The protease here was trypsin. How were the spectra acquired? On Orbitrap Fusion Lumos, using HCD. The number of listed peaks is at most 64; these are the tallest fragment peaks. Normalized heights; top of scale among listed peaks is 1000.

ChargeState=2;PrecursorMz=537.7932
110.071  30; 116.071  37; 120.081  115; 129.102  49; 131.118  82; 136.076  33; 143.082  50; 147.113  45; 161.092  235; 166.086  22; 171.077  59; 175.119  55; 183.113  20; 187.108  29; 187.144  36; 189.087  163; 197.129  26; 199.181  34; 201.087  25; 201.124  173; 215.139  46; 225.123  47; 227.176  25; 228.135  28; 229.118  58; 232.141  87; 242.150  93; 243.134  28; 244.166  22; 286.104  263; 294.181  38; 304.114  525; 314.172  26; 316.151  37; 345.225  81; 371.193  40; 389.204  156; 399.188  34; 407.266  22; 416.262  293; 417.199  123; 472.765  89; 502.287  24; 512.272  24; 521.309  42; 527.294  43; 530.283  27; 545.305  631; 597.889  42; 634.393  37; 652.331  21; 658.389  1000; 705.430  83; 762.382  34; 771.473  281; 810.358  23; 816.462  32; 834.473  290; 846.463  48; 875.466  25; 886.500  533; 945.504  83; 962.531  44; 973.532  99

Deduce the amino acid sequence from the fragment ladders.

The neutral mass is 1073.572 Da for the 2+ precursor at m/z 537.7932.

y ladder as read from the C-terminus, with water plus a proton (19.018) as the base:
y1 175.119: +156.101 = R
y2 232.141: +57.022 = G
y3 345.225: +113.084 = L/I
y4 416.262: +71.037 = A
y5 545.305: +129.043 = E
y6 658.389: +113.084 = L/I
y7 771.473: +113.084 = L/I
y8 886.500: +115.027 = D
y9 973.532: +87.032 = S
The gap from the last y ion to the whole peptide (MH+) is 101.05, which corresponds to T

The b series goes from the N-terminus, and its starting value is a proton (1.007):
b2 189.087: +188.080 = a gap that could be G + M, or S + T
b3 304.114: +115.027 = D
b4 417.199: +113.085 = L/I
b5 530.283: +113.084 = L/I

TSDILEALGR matches; calculated mass 1073.572 Da. These steps cannot tell L from I.

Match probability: 0.99
Peak identities: a2 161.092; b2-18 171.077; y1 175.119; b2 189.087; IL-28 internal 199.181; EA internal 201.087; DI-28 internal 201.124; LE-28 internal 215.139; LE-18 internal 225.123; IL internal 227.176; DI internal 229.118; y2 232.141; ALG internal 242.150; LE internal 243.134; b3-18 286.104; b3 304.114; LEA internal 314.172; SDI internal 316.151; y3 345.225; EALG internal 371.193; a4 389.204; b4-18 399.188; y4 416.262; b4 417.199; a5 502.287; b5-18 512.272; y5-18 527.294; b5 530.283; y5 545.305; y6 658.389; y7 771.473; y8 886.500; y9 973.532